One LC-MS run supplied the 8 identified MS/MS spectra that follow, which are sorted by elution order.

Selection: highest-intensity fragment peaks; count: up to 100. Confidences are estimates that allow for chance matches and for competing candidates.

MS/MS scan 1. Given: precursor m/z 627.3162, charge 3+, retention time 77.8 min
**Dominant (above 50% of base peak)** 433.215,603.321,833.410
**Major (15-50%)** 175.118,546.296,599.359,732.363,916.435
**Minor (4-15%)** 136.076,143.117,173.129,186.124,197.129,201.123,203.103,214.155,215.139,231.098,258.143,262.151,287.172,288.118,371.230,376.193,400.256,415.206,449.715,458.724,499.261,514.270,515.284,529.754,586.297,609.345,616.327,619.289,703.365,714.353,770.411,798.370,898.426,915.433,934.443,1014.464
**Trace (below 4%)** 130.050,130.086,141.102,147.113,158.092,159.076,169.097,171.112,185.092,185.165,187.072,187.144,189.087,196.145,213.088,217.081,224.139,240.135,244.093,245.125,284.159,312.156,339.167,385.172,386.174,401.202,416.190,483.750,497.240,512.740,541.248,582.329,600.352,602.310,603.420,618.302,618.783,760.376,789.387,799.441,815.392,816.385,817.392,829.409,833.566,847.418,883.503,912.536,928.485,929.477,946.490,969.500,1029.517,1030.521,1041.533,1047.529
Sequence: TGKIDTSGSSITEGIGNSR, probability 0.99
Mods: none
Calculated monoisotopic mass: 1878.9283 Da
Bonds covered: 17 of 18
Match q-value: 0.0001
Measured neutral mass: 1878.927 Da
Fragment ions: {"143.12": "GI-28 internal", "158.09": "y1-17", "159.08": "b2", "171.11": "GI internal", "173.13": "SI-28 internal", "175.12": "y1", "186.12": "GK internal", "187.07": "EG internal", "187.14": "IT-28 internal", "189.09": "TS internal", "197.13": "IT-18 internal", "201.12": "SI internal", "203.10": "TE-28 internal", "213.09": "TE-18 internal", "215.14": "IT internal", "217.08": "DT internal", "231.10": "TE internal", "245.13": "y2-17", "258.14": "b5(2+)", "262.15": "y2", "287.17": "b3", "288.12": "TEG internal", "376.19": "y3", "400.26": "b4", "401.20": "ITEG internal", "415.21": "y4-18", "416.19": "y4-17", "433.22": "y4", "458.72": "b10-18(2+)", "515.28": "b5", "546.30": "y5", "586.30": "y6-17", "603.32": "y6", "616.33": "b6", "703.37": "b7", "714.35": "y7-18", "732.36": "y7", "760.38": "b8", "815.39": "y8-18", "816.39": "y8-17", "829.41": "b9-18", "833.41": "y8", "847.42": "b9", "916.44": "b10-18", "928.49": "y9-18", "929.48": "y9-17", "934.44": "b10", "946.49": "y9", "1029.52": "b11-18", "1030.52": "b11-17", "1047.53": "b11"}

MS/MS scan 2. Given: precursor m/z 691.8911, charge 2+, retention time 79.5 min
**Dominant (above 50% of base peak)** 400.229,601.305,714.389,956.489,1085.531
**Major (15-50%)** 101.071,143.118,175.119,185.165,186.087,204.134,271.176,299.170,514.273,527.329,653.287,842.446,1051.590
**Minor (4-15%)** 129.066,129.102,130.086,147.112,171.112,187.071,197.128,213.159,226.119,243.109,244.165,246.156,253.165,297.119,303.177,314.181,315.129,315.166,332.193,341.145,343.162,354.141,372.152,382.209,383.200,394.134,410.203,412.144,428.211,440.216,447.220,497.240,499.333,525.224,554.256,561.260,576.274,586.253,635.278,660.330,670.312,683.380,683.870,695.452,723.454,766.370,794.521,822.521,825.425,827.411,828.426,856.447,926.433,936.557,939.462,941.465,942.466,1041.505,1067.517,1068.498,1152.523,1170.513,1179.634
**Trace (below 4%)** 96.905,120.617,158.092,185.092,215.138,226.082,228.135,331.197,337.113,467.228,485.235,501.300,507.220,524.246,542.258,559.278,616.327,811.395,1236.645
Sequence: RISGLPVVNDQGK, probability 0.90
Mods: none
Calculated monoisotopic mass: 1381.7678 Da
Bonds covered: 7 of 12
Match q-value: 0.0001
Measured neutral mass: 1381.768 Da
Fragment ions: {"101.07": "imm(Q)", "129.10": "y1-18", "130.09": "y1-17", "147.11": "y1", "204.13": "y2", "253.17": "b2-17", "314.18": "y3-18", "315.17": "y3-17", "332.19": "y3", "447.22": "y4", "499.33": "a5", "527.33": "b5", "561.26": "y5", "660.33": "y6", "683.38": "prec-17(2+)", "695.45": "a7", "723.45": "b7", "794.52": "a8", "822.52": "b8", "856.45": "y8", "936.56": "b9", "1051.59": "b10", "1179.63": "b11"}
Likely also present: GAGIENQLSNPGAR, charge 2, m/z 692.35; its peaks: b2 129.07, y1 175.12, b3 186.09, y2 246.16, b4 299.17, y3 303.18, y4 400.23, b5 428.21, y5 514.27, b6 542.26, y6 601.31, b7 670.31, y7 714.39, y8 842.45, y9 956.49, y10 1085.53

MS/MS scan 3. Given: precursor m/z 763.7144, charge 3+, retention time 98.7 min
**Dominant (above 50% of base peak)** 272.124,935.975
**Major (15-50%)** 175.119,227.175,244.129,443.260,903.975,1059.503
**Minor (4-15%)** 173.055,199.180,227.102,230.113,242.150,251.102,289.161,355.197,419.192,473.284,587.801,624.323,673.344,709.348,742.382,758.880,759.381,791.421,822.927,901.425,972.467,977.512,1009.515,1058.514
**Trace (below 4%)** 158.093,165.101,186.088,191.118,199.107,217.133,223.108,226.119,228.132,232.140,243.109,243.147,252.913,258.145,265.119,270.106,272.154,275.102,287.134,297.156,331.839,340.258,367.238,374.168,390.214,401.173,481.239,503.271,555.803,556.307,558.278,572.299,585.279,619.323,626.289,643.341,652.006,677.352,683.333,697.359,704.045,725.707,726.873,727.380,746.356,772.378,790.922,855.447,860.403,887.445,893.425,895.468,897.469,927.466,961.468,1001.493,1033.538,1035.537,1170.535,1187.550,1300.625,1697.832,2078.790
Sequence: DGVFPEKVNEGRPM[+15.9949]VNTIDR, probability 0.99
Mods: oxidation on M14
Calculated monoisotopic mass: 2288.1219 Da
Bonds covered: 11 of 19
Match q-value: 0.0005
Measured neutral mass: 2288.121 Da
Fragment ions: {"158.09": "y1-17", "173.06": "b2", "175.12": "y1", "199.11": "PE-28 internal", "227.10": "PE internal", "244.13": "a3", "258.15": "EK internal", "272.12": "b3", "355.20": "PEK internal", "374.17": "FPE internal", "419.19": "b4", "481.24": "y8(2+)", "555.80": "y10-64(2+)", "556.31": "y10-64(2+)+i", "558.28": "b10(2+)", "587.80": "y10(2+)", "673.34": "y17(3+)", "709.35": "y12(2+)", "742.38": "prec-64(3+)", "758.88": "y13(2+)", "759.38": "y13(2+)+i", "822.93": "y14(2+)", "855.45": "y15-64(2+)", "887.45": "y15(2+)", "893.43": "b16(2+)", "903.98": "y16-64(2+)", "927.47": "y16-17(2+)", "935.98": "y16(2+)", "961.47": "y8", "977.51": "y17-64(2+)", "1009.52": "y17(2+)"}

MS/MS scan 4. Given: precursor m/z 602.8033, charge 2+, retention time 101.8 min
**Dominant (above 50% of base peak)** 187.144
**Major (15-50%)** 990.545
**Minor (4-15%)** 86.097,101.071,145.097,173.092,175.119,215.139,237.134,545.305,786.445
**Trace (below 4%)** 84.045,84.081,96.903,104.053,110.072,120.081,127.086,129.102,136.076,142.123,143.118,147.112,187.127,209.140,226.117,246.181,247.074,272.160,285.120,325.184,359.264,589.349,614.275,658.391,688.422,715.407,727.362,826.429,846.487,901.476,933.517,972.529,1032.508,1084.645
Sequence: TAMDAGIAAVER, probability 0.99
Mods: none
Calculated monoisotopic mass: 1203.5918 Da
Bonds covered: 7 of 11
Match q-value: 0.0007
Measured neutral mass: 1203.592 Da
Fragment ions: {"84.05": "imm(E-18)", "86.10": "imm(L/I)", "104.05": "imm(M)", "145.10": "a2", "173.09": "b2", "175.12": "y1", "545.31": "y5", "658.39": "y6", "715.41": "y7", "786.45": "y8", "901.48": "y9", "1032.51": "y10"}

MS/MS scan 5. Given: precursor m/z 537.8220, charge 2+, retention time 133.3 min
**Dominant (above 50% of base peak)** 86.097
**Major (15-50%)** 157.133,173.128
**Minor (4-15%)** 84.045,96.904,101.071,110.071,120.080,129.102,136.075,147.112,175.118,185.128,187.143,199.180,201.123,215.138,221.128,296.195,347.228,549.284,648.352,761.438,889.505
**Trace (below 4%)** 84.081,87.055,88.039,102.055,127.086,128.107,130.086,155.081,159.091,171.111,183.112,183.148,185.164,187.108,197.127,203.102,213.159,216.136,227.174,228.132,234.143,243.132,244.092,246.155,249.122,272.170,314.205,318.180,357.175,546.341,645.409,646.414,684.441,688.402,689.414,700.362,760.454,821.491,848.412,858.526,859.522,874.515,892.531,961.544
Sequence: ISILVSDLSK, probability 0.99
Mods: none
Calculated monoisotopic mass: 1073.6332 Da
Bonds covered: 8 of 9
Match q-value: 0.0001
Measured neutral mass: 1073.629 Da
Fragment ions: {"84.08": "imm(K-17)", "86.10": "imm(L/I)", "88.04": "imm(D)", "129.10": "y1-18", "130.09": "y1-17", "147.11": "y1", "173.13": "a2", "183.11": "b2-18", "185.16": "LV-28 internal", "187.11": "VS internal", "199.18": "IL-28 internal", "201.12": "b2", "213.16": "LV internal", "216.14": "y2-18", "227.17": "IL internal", "234.14": "y2", "296.20": "b3-18", "314.21": "b3", "347.23": "y3", "549.28": "y5", "648.35": "y6", "761.44": "y7", "874.52": "y8", "961.54": "y9"}

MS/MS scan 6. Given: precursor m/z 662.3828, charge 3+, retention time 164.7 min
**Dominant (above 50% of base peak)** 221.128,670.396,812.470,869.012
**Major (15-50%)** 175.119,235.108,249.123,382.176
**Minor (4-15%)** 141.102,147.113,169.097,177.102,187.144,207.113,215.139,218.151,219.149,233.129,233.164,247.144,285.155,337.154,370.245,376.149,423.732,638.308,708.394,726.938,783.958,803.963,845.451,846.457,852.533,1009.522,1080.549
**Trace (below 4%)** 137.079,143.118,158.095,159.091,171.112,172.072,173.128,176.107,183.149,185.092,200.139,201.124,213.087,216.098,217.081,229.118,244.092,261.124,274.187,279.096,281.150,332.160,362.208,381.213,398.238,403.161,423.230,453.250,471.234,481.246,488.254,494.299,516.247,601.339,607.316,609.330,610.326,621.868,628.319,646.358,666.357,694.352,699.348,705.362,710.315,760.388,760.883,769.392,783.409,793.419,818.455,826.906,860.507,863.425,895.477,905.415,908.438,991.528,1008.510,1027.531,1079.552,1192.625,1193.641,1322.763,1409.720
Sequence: TFIGNLPAYRPGLSPLLR, probability 0.90
Mods: none
Calculated monoisotopic mass: 1984.1258 Da
Bonds covered: 8 of 17
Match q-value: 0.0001
Measured neutral mass: 1984.127 Da
Fragment ions: {"141.10": "PA-28 internal", "143.12": "IG-28 internal", "158.10": "y1-17", "169.10": "PA internal", "171.11": "IG internal", "172.07": "GN internal", "173.13": "LS-28 internal", "175.12": "y1", "185.09": "SP internal", "201.12": "LS internal", "207.11": "AY-28 internal", "221.13": "a2", "235.11": "AY internal", "249.12": "b2", "285.16": "IGN internal", "332.16": "PAY internal", "362.21": "b3", "398.24": "IGNL internal", "516.25": "b5-17", "607.32": "b11-17(2+)", "621.87": "y11(2+)", "646.36": "b6", "670.40": "y12(2+)", "726.94": "y13(2+)", "783.96": "y14(2+)", "803.96": "y15-17(2+)", "812.47": "y15(2+)", "852.53": "y8", "860.51": "y16-17(2+)", "869.01": "y16(2+)", "1322.76": "y12-17"}

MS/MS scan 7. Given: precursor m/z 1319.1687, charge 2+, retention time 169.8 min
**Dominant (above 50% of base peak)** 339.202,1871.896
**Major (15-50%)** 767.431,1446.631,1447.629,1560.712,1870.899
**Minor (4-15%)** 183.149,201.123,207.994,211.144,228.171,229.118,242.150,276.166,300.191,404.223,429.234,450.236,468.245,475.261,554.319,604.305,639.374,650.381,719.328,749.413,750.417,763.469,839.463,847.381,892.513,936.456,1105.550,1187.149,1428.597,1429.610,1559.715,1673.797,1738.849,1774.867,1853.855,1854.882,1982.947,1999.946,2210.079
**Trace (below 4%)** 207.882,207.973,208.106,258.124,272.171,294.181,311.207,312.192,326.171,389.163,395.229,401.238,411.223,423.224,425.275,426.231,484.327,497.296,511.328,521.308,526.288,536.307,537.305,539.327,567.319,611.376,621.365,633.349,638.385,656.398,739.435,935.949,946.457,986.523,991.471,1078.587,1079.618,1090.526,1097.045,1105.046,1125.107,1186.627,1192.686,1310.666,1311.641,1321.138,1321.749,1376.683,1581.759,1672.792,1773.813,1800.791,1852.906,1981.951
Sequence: SLVEPLQPTLIEPC[+57.0215]NVQDEAQTR, probability 0.99
Mods: carbamidomethylation on C14
Calculated monoisotopic mass: 2636.3116 Da
Bonds covered: 16 of 22
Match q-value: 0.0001
Measured neutral mass: 2636.323 Da
Fragment ions: {"201.12": "b2", "276.17": "y2", "294.18": "PTL-18 internal", "300.19": "b3", "312.19": "PTL internal", "326.17": "VEP internal", "339.20": "PLQ internal", "401.24": "a4", "404.22": "y3", "411.22": "b4-18", "425.28": "PTLI internal", "429.23": "b4", "468.25": "EPLQ internal", "475.26": "y4", "526.29": "b5", "537.31": "PLQPT internal", "554.32": "PTLIE internal", "604.31": "y5", "611.38": "a6", "621.37": "b6-18", "639.37": "b6", "719.33": "y6", "739.44": "a7", "749.41": "b7-18", "767.43": "b7", "847.38": "y7", "935.95": "y16(2+)", "946.46": "y8", "991.47": "y17-17(2+)", "1105.05": "y19(2+)", "1310.67": "prec-17(2+)", "1428.60": "y12-18", "1429.61": "y12-17", "1446.63": "y12", "1447.63": "y12+i", "1559.72": "y13", "1560.71": "y13+i", "1672.79": "y14", "1852.91": "y16-18", "1853.86": "y16-17", "1870.90": "y16", "1981.95": "y17-17", "1982.95": "y17-17+i"}

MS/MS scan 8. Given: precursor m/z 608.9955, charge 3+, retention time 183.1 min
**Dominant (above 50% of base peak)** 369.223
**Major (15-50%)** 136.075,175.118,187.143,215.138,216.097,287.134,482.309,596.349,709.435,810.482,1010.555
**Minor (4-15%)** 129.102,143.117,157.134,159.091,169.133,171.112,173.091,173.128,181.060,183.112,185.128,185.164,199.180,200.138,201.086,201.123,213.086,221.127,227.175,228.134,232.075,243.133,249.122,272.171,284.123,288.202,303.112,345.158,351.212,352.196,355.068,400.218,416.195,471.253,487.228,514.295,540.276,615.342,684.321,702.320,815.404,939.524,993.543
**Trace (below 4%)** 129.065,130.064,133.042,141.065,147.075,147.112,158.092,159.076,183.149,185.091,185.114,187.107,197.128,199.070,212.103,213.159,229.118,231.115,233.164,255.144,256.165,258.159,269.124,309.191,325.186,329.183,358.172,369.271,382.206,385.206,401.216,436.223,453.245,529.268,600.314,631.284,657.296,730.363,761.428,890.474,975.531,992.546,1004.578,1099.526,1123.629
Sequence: SQALAC[+57.0215]AIAETLNIPPR, probability 0.99
Mods: carbamidomethylation on C6
Calculated monoisotopic mass: 1823.9564 Da
Bonds covered: 15 of 16
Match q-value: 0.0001
Measured neutral mass: 1823.965 Da
Fragment ions: {"133.04": "imm(C(cam))", "157.13": "AL-28 internal", "158.09": "y1-17", "173.09": "AE-28 internal", "175.12": "y1", "185.11": "y3(2+)", "185.13": "AL internal", "187.14": "TL-28 internal", "197.13": "TL-18 internal", "199.07": "b2-17", "200.14": "LN-28 internal", "201.09": "AE internal", "215.14": "TL internal", "216.10": "b2", "228.13": "LN internal", "232.08": "AC[+57.0215] internal", "255.14": "y2-17", "256.17": "ALA internal", "269.12": "b3-18", "272.17": "y2", "287.13": "b3", "303.11": "AC[+57.0215]A internal", "325.19": "NIP internal", "329.18": "TLN internal", "345.16": "LAC[+57.0215] internal", "351.21": "y3-18", "352.20": "y3-17", "369.22": "y3", "382.21": "b4-18", "385.21": "AIAE internal", "400.22": "b4", "416.20": "ALAC[+57.0215] internal", "453.25": "b5-18", "471.25": "b5", "482.31": "y4", "596.35": "y5", "631.28": "b6", "702.32": "b7", "709.44": "y6", "810.48": "y7", "815.40": "b8", "939.52": "y8", "992.55": "y9-18", "993.54": "y9-17", "1010.56": "y9"}

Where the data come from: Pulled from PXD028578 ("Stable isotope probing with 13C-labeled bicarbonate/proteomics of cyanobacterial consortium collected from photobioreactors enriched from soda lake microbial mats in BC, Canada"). Stable isotope probing with 13C-bicarbonate combined with metaproteomics was used to follow carbon transfer from the cyanobacterium Candidatus Phormidium alkaliphilum to heterotrophic members of an alkaliphilic soda-lake consortium. Cultures from a stirred photobioreactor received 2% 13C bicarbonate under a 16:8 h light:dark cycle. Samples were taken initially and at the end of each day and night over two days. Cell pellets lysed in SDT buffer with bead beating and heating; FASP tryptic digestion; nanoLC on 50 cm PepMap C18 column, 260 min gradient, Q Exactive Plus Orbitrap; 13C/12C of peptides by Calis-p. Conditions of this sample: organism: cyanobacterial consortium (Candidatus Phormidium alkaliphilum with heterotrophic bacteria); material: cell pellet; treatment: 13C-bicarbonate (2% 13C); setting: stirred photobioreactor, 16:8 h light:dark. Proteins were cut into peptides with trypsin. The data were collected using HCD fragmentation.